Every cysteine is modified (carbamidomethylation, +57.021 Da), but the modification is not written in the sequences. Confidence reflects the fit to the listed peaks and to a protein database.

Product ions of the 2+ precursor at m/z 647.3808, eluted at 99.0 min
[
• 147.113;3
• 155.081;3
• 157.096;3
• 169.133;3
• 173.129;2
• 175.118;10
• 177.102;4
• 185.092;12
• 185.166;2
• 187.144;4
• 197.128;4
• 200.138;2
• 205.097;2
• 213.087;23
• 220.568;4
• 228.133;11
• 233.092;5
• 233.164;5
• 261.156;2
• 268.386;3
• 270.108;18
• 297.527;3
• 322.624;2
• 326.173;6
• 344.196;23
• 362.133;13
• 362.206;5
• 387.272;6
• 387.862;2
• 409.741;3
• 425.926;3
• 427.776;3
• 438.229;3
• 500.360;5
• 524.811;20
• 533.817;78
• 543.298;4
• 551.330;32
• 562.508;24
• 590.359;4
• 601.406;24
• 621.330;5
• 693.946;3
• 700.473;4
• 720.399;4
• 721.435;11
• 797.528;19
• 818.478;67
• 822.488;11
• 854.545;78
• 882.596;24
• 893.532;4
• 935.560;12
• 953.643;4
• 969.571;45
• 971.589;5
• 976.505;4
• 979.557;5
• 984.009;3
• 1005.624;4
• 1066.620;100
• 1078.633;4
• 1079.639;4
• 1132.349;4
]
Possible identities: {"(carb)-ALPDGPVTIVIR": "firm, 99%"}
PTMs: carbamylation on the N-terminus
Chemical formula: C58H100N16O17
Explained intensity: 59%
Bonds covered: 10 of 11
Taxon: Homo sapiens
Stretches of unproven order: V10-I11
Explained peaks: int. GP (155.081) | int. PV-CO (169.133) | y1 (175.118) | int. PD-CO (185.092) | int. PV (197.128) | a2 (200.138) | int. PD (213.087) | b2 (228.133) | int. PDG (270.108) | int. LPD (326.173) | y3 (387.272) | y8++ (427.776) | y4 (500.360) | y10-H2O++ (524.811) | y10++ (533.817) | y11++ (590.359) | y5 (601.406) | y6 (700.473) | y7 (797.528) | y8 (854.545) | y9 (969.571) | y10 (1066.620)

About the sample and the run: Taxonomy: Homo sapiens. Digestion: trypsin. The spectra were recorded with HCD fragmentation.